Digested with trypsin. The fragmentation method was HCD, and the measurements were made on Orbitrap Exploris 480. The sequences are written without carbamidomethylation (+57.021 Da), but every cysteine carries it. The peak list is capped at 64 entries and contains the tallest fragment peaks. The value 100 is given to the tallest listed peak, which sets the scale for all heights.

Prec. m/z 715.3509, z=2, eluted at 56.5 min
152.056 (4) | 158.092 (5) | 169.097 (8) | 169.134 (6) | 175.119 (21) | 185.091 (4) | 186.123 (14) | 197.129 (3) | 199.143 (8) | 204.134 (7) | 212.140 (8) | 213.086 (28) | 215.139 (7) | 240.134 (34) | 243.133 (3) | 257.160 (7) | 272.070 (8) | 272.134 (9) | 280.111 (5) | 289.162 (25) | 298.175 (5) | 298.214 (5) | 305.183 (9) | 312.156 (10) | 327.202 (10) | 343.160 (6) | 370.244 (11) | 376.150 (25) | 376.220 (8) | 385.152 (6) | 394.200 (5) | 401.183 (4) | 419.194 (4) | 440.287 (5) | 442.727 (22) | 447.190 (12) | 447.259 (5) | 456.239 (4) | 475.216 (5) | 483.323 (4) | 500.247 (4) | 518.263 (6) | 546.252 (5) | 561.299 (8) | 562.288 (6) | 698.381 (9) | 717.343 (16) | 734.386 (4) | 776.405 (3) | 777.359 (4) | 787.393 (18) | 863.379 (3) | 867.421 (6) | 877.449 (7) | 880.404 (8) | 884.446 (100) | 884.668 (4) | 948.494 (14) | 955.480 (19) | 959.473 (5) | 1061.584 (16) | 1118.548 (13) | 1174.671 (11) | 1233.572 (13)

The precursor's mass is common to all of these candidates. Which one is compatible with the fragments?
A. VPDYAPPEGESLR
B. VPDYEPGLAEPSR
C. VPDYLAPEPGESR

Answer: A
Matches (b and y ions) = 13 for A, 7 for B and 7 for C.

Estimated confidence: 0.99
Matched peaks: [(158.092, "y1-NH3"), (169.134, "a2"), (175.119, "y1"), (197.129, "b2"), (312.156, "b3"), (376.150, "int. PDY"), (394.200, "y7(2+)"), (442.727, "y8(2+)"), (447.190, "int. PDYA"), (475.216, "b4"), (518.263, "a5"), (546.252, "b5"), (561.299, "y5"), (787.393, "y7"), (867.421, "y8-NH3"), (884.446, "y8"), (955.480, "y9"), (1118.548, "y10"), (1233.572, "y11")]